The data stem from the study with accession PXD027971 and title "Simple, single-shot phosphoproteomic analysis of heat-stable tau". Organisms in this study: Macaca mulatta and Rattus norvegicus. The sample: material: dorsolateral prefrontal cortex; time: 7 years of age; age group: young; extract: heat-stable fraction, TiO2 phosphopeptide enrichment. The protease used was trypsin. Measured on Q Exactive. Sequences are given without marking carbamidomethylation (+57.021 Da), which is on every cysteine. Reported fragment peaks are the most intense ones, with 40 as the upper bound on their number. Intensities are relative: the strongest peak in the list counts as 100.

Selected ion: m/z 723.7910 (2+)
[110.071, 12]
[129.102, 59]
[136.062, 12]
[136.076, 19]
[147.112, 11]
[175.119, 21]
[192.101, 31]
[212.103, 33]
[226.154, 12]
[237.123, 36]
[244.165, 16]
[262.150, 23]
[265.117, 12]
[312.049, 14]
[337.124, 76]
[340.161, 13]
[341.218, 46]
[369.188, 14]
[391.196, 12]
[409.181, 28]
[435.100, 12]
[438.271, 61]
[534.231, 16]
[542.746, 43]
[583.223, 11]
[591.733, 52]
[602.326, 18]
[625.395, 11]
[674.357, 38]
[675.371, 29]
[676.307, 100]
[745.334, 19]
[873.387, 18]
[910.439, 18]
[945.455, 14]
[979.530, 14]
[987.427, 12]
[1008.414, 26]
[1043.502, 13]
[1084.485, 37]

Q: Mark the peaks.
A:
175.119 y1
262.150 y2
391.196 y3
676.307 y6
591.733 y10(2+)
265.117 b2
745.334 y7-98
873.387 y8-98
987.427 y9-98
1084.485 y10-98
542.746 y10-98(2+)
583.223 y10-17(2+)
237.123 a2
340.161 int. PNQ
136.076 Imm-Y

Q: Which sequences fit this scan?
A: YTPNQS[+79.9663]PGMESR - 99%